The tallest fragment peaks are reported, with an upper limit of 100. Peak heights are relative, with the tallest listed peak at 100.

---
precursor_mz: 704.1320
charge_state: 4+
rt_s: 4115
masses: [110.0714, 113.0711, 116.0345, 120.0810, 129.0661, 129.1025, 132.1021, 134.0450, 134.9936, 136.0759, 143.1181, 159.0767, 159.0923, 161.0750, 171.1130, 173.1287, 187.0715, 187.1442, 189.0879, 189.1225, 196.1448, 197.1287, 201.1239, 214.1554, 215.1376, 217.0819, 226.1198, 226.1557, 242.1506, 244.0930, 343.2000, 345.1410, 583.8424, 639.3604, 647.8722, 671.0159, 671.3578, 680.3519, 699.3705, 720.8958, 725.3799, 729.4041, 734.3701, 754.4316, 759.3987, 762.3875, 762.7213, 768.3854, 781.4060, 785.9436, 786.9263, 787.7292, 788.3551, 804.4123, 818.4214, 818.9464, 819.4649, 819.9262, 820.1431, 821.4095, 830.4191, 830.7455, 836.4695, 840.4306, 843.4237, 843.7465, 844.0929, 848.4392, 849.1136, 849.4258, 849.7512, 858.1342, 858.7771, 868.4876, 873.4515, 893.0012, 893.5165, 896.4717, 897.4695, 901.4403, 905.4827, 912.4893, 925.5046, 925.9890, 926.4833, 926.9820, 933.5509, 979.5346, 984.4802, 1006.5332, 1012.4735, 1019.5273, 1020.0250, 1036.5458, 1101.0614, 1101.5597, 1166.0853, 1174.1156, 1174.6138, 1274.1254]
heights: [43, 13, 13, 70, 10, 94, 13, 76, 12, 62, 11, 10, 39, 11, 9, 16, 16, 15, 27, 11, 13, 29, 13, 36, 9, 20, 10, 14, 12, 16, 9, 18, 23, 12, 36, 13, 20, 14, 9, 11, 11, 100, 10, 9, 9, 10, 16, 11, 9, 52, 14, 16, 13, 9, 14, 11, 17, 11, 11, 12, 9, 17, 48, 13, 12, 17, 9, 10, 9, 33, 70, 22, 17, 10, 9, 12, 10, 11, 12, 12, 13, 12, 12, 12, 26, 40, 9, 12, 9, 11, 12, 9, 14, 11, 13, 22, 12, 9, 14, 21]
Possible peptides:
- QLPKFQDGDLTLYQSNTILRHLGR	90%
Modified residues: none
Chemical formula: C125H201N37O37
Precursor error: +0.2 ppm
Matched intensity: 32%
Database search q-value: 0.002
Species: Homo sapiens
Observed mass: 2812.499 Da
Matched peaks:
729.4041 → y12++
120.0810 → F immonium
136.0759 → Y immonium
785.9436 → y13++
836.4695 → y14++
110.0714 → H immonium
214.1554 → a2
647.8722 → y11++
583.8424 → y10++
858.1342 → y22+++
1174.6138 → y20++ iso1
840.4306 → b7-NH3
1012.4735 → b9-NH3
242.1506 → b2
897.4695 → b8-H2O iso1
639.3604 → y11-NH3++
896.4717 → b8-H2O
1036.5458 → y18++
720.8958 → y12-NH3++
1174.1156 → y20++

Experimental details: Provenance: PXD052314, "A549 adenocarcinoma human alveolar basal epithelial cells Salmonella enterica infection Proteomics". Species listed for the study: Escherichia coli and Homo sapiens. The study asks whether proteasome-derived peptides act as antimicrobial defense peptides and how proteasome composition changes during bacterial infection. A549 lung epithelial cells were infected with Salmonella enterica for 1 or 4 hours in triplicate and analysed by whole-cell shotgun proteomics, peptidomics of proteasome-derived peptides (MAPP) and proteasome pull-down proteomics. Undigested sample; no protease applied. Setup: Orbitrap Exploris 480, HCD.